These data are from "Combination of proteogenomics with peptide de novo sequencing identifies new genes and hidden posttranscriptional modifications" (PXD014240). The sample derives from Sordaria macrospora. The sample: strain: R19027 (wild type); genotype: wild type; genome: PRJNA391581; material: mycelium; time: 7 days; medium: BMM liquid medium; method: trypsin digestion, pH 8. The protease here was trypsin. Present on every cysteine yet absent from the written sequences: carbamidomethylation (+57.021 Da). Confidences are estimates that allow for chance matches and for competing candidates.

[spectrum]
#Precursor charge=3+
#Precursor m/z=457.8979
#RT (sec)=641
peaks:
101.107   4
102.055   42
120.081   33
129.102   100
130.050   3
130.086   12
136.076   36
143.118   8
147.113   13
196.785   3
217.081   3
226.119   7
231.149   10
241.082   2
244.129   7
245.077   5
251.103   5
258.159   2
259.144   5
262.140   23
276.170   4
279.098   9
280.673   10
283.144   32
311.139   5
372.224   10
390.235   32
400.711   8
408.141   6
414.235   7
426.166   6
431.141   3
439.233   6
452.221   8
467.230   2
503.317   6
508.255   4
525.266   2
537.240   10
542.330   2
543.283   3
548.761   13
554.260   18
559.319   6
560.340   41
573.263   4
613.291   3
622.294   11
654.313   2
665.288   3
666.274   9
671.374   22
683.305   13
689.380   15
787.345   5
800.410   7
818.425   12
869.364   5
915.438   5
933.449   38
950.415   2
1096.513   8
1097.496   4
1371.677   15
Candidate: KFYDEEGIKDK, probability 99%
Chemical formula: C62H94N14O21
Bond coverage: 10 of 10
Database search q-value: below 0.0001
Protein match: nicotinate phosphoribosyltransferase (SMACR_01330, A0A8S8ZW58)
Protein positions: 352-362
Protein's organism: Sordaria macrospora
Fragment assignments: y1-H2O 129.102 | imm E 102.055 | y5 560.340 | y8 933.449 | imm Y 136.076 | imm F 120.081 | y3 390.235 | internal FY-CO 283.144 | y2 262.140 | y6-H2O 671.374 | b4 554.260 | y6 689.380 | parent 1371.677 | b5 683.305 | y9²⁺ 548.761 | y1 147.113 | y7 818.425 | y1-NH3 130.086 | y10²⁺ 622.294 | y5²⁺ 280.673 | y3-H2O 372.224 | internal YD 279.098 | b5-NH3 666.274 | y7-H2O²⁺ 400.711 | y9 1096.513 | parent-NH3³⁺ 452.221 | y7-H2O 800.410 | y2-H2O 244.129 | internal GIKD 414.235 | y4 503.317 | internal FYD 426.166 | b3 439.233 | internal YDE 408.141 | internal DE 245.077 | internal YD-CO 251.103 | y8-H2O 915.438 | b7 869.364 | internal FY 311.139 | b2-NH3 259.144 | a1 101.107 | b2 276.170 | b5-H2O 665.288 | b10²⁺ 613.291 | internal DE-CO 217.081 | internal DEEG 431.141 | b2-H2O 258.159 | y8²⁺ 467.230 | y5-H2O 542.330